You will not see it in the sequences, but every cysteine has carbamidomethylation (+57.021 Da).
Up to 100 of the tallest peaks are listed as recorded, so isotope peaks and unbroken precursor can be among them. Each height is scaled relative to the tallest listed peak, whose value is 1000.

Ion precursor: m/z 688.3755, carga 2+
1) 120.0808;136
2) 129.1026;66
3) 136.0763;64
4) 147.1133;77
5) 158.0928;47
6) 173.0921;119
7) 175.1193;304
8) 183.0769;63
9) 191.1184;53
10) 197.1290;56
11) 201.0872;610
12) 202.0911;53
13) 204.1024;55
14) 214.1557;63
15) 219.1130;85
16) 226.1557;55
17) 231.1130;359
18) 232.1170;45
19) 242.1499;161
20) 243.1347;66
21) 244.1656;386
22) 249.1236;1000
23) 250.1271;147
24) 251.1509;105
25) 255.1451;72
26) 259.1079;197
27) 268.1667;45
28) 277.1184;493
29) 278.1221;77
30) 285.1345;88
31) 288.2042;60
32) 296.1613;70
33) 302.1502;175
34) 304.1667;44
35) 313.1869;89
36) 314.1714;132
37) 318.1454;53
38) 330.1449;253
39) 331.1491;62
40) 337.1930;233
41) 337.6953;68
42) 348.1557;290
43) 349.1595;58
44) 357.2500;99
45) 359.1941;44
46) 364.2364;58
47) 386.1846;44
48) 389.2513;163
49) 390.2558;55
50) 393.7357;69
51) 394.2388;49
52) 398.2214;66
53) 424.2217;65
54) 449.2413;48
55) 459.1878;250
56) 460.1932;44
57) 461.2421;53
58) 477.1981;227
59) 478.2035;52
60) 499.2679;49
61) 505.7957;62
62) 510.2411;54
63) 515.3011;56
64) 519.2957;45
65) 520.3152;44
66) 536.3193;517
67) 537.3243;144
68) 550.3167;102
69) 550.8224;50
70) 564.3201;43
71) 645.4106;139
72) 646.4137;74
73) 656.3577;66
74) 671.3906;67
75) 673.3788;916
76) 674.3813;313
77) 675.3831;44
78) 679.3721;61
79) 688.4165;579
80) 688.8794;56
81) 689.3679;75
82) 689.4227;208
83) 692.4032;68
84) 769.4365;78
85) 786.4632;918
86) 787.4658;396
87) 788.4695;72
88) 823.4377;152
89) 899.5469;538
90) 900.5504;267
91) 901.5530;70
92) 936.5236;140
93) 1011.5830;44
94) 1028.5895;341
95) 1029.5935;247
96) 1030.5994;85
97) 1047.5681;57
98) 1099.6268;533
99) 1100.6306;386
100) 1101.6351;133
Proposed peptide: Q[Deamidated]FAEILHFTLR
Match confidence: 50%
Alternative assignments: EFAEILHFTLR (confidence 50%)
Fragment annotation (first sequence): 120.0808: imm. F; 158.0928: y_1-NH3; 173.0921: int. AE-CO; 175.1193: y_1; 183.0769: int. AE-H2O; 191.1184: int. FA-CO; 201.0872: int. AE; 202.0911: int. AE 13C; 219.1130: int. FA; 243.1347: int. EI; 249.1236: a_2; 250.1271: a_2 13C; 251.1509: int. LH; 259.1079: b_2-H2O; 277.1184: b_2; 278.1221: b_2 13C; 285.1345: int. HF; 288.2042: y_2; 296.1613: int. AEI-H2O; 314.1714: int. AEI; 330.1449: b_3-H2O; 331.1491: b_3-H2O 13C; 337.1930: y_5++; 337.6953: y_5++ 13C; 348.1557: b_3; 349.1595: b_3 13C; 364.2364: int. ILH; 386.1846: int. HFT; 389.2513: y_3; 390.2558: y_3 13C; 393.7357: y_6++; 394.2388: y_6++ 13C; 398.2214: int. LHF; 459.1878: b_4-H2O; 460.1932: b_4-H2O 13C; 461.2421: int. FAEI; 477.1981: b_4; 478.2035: b_4 13C; 499.2679: int. LHFT; 505.7957: y_8-H2O++; 519.2957: y_4-NH3; 536.3193: y_4; 537.3243: y_4 13C; 550.3167: y_9++; 550.8224: y_9++ 13C; 656.3577: y_5-NH3; 673.3788: y_5; 674.3813: y_5 13C; 675.3831: y_5 13C2; 679.3721: prec-H2O++; 769.4365: y_6-NH3; 786.4632: y_6; 787.4658: y_6 13C; 788.4695: y_6 13C2; 899.5469: y_7; 900.5504: y_7 13C; 901.5530: y_7 13C2; 1028.5895: y_8; 1029.5935: y_8 13C; 1030.5994: y_8 13C2; 1099.6268: y_9; 1100.6306: y_9 13C; 1101.6351: y_9 13C2

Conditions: The sample was prepared from Homo sapiens. The sample: clinical group: histologically normal; time: adult; material: monocytes; extract: basic reversed-phase peptide fractionation; method: basic reversed-phase fractionation, LTQ Orbitrap Elite; fraction: 02. The proteins underwent trypsin digestion. Precursors were fragmented using HCD.